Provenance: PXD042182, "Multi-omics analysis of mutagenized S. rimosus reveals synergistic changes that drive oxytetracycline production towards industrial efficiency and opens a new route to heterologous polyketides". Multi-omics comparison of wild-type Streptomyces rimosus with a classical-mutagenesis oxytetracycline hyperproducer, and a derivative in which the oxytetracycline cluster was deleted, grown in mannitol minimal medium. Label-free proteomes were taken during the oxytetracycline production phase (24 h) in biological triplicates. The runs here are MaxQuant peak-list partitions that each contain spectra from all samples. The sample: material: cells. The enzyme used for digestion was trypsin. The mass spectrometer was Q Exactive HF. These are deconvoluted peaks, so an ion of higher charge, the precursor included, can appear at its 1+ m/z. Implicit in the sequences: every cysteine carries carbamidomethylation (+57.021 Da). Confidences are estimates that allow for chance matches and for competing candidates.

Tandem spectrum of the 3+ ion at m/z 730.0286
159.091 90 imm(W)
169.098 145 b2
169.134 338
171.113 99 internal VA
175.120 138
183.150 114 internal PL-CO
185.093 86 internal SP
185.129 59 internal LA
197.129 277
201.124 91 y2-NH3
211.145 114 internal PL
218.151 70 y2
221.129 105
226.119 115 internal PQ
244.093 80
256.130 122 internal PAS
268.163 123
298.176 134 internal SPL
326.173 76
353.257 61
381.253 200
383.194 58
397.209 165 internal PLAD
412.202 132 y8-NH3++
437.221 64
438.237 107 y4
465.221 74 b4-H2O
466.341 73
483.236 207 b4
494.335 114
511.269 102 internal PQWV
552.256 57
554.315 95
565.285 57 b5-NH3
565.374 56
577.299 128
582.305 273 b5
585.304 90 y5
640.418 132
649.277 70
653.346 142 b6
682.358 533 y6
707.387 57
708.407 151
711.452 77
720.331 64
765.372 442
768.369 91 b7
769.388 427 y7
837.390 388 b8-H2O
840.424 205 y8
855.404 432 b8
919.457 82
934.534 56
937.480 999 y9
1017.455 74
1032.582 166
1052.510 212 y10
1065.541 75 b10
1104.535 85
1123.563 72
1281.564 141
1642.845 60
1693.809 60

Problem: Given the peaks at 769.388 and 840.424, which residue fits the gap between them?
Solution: The distance between the peaks is 71.036, which fits the residue mass of alanine (A), 71.037.

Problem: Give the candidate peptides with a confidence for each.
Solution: APQWVADSPLADPASPFGYAK
ID confidence: confident, 99%
Alternative assignments: none close

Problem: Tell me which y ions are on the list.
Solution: y2, y4, y5, y6, y7, y8, y9 and y10.